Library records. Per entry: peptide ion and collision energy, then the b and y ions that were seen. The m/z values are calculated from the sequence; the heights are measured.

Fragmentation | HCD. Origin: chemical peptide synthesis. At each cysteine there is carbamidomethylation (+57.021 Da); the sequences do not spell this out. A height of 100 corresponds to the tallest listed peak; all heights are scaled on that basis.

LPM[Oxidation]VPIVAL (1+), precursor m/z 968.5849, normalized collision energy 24
211.144 2 b2
302.207 2 y3
358.180 8 b3
457.248 82 b4
512.344 78 y5
554.301 11 b5
611.413 10 y6
667.385 41 b6
758.448 7 y7
766.453 100 b7
837.490 68 b8
855.501 13 y8

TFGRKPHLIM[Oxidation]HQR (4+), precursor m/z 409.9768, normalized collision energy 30
175.119 70 y1
220.622 30 y3^2
249.123 20 b2
294.140 13 y4^2
303.178 100 y2
349.855 13 y8^3
412.730 43 b7^2
440.236 72 y3
463.595 69 y11^3
469.272 45 b8^2
512.617 65 y12^3
524.279 29 y8^2
525.814 20 b9^2
587.272 37 y4
590.341 21 b5
700.356 25 y5

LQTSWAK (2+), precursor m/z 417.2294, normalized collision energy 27
147.113 39 y1
218.150 27 y2
242.150 36 b2
360.687 8 y6^2
404.229 8 y3
491.261 21 y4
592.309 100 y5
720.367 33 y6

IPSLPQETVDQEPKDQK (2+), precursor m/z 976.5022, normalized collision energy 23
211.144 4 b2
275.171 85 y2
298.176 20 b3
390.198 20 y3
411.260 49 b4
615.346 67 y5
744.389 7 y6
765.414 7 b7
771.376 100 y13^2
827.918 30 y14^2
839.420 33 b15^2
871.434 66 y15^2
872.447 74 y7
903.449 27 b16^2
919.960 80 y16^2
965.530 6 b9
987.474 20 y8
1080.557 53 b10
1187.590 18 y10
1208.616 5 b11
1337.658 33 b12
1541.744 39 y13
1677.833 16 b15

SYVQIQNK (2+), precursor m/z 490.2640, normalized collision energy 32
147.113 6 y1
251.103 95 b2
261.156 33 y2
350.171 12 b3
365.216 6 y6^2
389.214 25 y3
478.230 3 b4
502.298 64 y4
630.357 61 y5
729.425 100 y6
892.489 2 y7

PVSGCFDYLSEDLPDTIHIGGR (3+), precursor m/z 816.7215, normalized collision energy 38
175.119 14 y1
197.128 23 b2
232.140 5 y2
270.156 12 y5^2
284.160 14 b3
289.162 40 y3
341.182 6 b4
377.222 4 y7^2
402.246 37 y4
434.735 5 y8^2
483.262 28 y9^2
501.213 13 b5
539.305 50 y5
539.804 3 y10^2
648.281 8 b6
652.389 16 y6
753.437 47 y7
763.308 42 b7
868.464 21 y8
926.371 17 b8
965.516 100 y9
1039.455 6 b9
1078.600 16 y10
1193.627 10 y11
1322.670 4 y12
1370.557 5 b12
1409.702 14 y13
1522.786 4 y14
1685.849 2 y15

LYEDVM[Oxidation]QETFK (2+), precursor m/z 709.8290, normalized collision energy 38
147.113 64 y1
277.155 98 b2
294.181 61 y2
395.229 100 y3
406.197 7 b3
449.721 3 y7^2
521.224 14 b4
524.271 71 y4
652.330 55 y5
767.328 11 b6
799.365 55 y6
898.434 30 y7
1013.461 44 y8
1142.503 35 y9
1305.567 7 y10

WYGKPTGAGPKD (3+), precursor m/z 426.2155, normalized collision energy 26
134.045 22 y1
262.140 8 y2
359.193 6 y3
371.690 24 y8^2
416.214 15 y4
464.248 30 y10^2
487.251 9 y5
544.273 21 y6
545.780 83 y11^2
645.320 10 y7
742.373 100 y8
927.489 3 y10

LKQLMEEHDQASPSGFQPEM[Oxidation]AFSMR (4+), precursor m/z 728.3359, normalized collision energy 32
175.119 20 y1
242.186 10 b2
306.152 5 y5^2
306.159 5 y2
370.245 9 b3
393.191 19 y3
492.717 75 y8^2
540.260 20 y4
611.297 24 y5
626.803 7 b10^2
662.322 18 b11^2
705.838 46 b12^2
754.364 7 b13^2
758.332 32 y6
797.880 11 b14^2
826.391 61 b15^2
872.455 8 b7
887.375 15 y7
899.925 15 b16^2
963.954 10 b17^2
984.428 100 y8
1009.514 3 b8
1124.541 6 b9
1252.599 5 b10
1323.636 7 b11
1410.668 15 b12

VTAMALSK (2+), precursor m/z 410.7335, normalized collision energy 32
147.113 20 y1
201.123 38 b2
234.145 61 y2
272.160 6 b3
347.229 34 y3
403.201 2 b4
418.266 35 y4
474.238 2 b5
549.307 38 y5
620.344 100 y6
721.391 80 y7